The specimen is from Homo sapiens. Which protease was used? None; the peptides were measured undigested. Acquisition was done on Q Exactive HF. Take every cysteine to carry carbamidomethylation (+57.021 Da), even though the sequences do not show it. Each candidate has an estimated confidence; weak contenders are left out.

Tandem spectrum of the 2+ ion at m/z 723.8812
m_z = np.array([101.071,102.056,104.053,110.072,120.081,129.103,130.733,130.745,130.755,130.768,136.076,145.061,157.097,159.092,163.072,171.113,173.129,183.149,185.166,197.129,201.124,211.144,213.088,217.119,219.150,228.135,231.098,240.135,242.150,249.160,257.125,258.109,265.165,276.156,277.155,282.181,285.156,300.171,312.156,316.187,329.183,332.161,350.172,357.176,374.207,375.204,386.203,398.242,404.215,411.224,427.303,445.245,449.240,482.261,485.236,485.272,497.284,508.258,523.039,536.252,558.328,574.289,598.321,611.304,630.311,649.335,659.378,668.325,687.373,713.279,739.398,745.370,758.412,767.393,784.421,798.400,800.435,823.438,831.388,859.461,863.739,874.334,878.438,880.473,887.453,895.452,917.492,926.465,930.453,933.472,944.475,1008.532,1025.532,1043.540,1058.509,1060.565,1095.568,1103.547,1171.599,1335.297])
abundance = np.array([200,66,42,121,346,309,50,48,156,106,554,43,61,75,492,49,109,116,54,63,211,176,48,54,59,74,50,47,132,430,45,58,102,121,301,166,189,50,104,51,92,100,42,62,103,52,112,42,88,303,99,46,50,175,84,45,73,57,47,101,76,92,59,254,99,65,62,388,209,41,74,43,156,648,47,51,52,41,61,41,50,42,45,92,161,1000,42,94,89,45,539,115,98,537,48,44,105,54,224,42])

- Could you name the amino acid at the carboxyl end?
  G, that is, glycine.

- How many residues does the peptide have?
  14 residues in total.

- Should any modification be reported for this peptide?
  No modifications to list.

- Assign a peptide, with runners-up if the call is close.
  IYPLAEAEGVQISG - confident

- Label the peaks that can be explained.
  * 136.076 = imm Y
* 944.475 = b9
* 1043.540 = b10
* 163.072 = y2
* 249.160 = a2
* 411.224 = internal PLAE
* 277.155 = b2
* 611.304 = internal PLAEAE
* 1171.599 = b11
* 687.373 = b6
* 101.071 = imm Q
* 285.156 = internal GVQ
* 482.261 = internal PLAEA
* 282.181 = internal PLA
* 887.453 = b8
* 758.412 = b7
* 276.156 = y3
* 386.203 = y4-H2O
* 374.207 = b3
* 1025.532 = b10-H2O
* 926.465 = b9-H2O
* 329.183 = internal QIS
* 404.215 = y4
* 558.328 = b5
* 102.056 = imm E
* 357.176 = internal AEGV
* 659.378 = a6
* 258.109 = internal AEG
* 445.245 = internal YPLA
* 485.272 = y5-H2O
* 145.061 = y2-H2O
* 398.242 = internal GVQI
* 859.461 = a8

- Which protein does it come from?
  Zinc finger protein 574 (ZNF574, Q6ZN55), residues 883 to 896.